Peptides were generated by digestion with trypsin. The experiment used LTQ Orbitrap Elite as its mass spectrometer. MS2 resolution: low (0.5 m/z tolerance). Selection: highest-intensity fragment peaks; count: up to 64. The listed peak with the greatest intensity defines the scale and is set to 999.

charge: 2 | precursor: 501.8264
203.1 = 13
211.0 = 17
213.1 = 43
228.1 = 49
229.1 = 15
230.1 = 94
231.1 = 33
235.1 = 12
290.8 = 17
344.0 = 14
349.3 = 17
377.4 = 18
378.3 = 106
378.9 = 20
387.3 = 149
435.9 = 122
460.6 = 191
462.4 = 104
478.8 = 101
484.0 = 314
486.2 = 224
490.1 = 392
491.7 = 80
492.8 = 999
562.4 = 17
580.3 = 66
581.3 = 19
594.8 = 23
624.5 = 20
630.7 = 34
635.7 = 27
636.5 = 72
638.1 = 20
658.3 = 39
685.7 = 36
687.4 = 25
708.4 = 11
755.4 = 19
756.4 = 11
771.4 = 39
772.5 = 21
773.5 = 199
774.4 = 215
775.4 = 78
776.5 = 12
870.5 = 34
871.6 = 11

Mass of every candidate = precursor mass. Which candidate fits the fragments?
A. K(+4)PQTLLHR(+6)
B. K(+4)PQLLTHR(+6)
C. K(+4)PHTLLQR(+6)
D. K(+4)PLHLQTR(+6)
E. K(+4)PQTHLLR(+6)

Candidate C, K(+4)PHTLLQR(+6).

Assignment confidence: confident, 98%
Marked peaks: 213.1 b2-NH3, 230.1 b2, 378.3 y6-H2O²⁺, 387.3 y6²⁺, 435.9 y7²⁺, 492.8 parent-H2O²⁺, 636.5 y5, 773.5 y6, 870.5 y7, 871.6 y7+i